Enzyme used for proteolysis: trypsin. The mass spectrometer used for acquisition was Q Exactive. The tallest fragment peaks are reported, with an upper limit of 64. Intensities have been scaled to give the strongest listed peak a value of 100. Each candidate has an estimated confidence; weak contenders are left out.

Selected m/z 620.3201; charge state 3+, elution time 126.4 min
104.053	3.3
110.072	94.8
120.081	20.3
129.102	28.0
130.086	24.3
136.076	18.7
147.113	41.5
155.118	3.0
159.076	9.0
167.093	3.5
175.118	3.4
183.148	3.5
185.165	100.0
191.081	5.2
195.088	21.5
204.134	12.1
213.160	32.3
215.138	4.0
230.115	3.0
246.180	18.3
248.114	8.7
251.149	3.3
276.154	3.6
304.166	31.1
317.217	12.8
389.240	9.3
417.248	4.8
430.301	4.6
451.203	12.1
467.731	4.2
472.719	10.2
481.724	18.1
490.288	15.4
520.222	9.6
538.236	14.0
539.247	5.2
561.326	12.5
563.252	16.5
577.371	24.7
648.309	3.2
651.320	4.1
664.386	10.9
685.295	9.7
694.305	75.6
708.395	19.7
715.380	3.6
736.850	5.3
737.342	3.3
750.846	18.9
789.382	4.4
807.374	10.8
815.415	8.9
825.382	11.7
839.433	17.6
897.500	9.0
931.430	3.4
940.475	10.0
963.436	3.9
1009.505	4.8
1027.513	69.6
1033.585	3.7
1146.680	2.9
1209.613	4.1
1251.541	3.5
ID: HGAGGASISSHYFDLLVK (99%)
Molecular formula: C84H127N23O25; Calculated mass: 1857.9373 Da; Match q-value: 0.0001; Observed mass: 1857.938 Da; Stretches of unproven order: H1-G2, A3-A6, F13-D14
Labelled peaks: 110.072: H immonium, 120.081: F immonium, 129.102: y1-H2O, 130.086: y1-NH3, 136.076: Y immonium, 147.113: y1, 159.076: internal AS, 167.093: a2, 185.165: internal LV-CO, 195.088: b2, 213.160: internal LV, 246.180: y2, 248.114: b3-H2O, 451.203: b6, 472.719: b11-H2O²⁺, 481.724: b11²⁺, 520.222: b7-H2O, 538.236: b7, 539.247: internal YFDL, 563.252: b12²⁺, 651.320: b8, 685.295: b14-H2O²⁺, 694.305: b14²⁺, 750.846: b15²⁺, 807.374: b16²⁺, 825.382: b10, 897.500: y7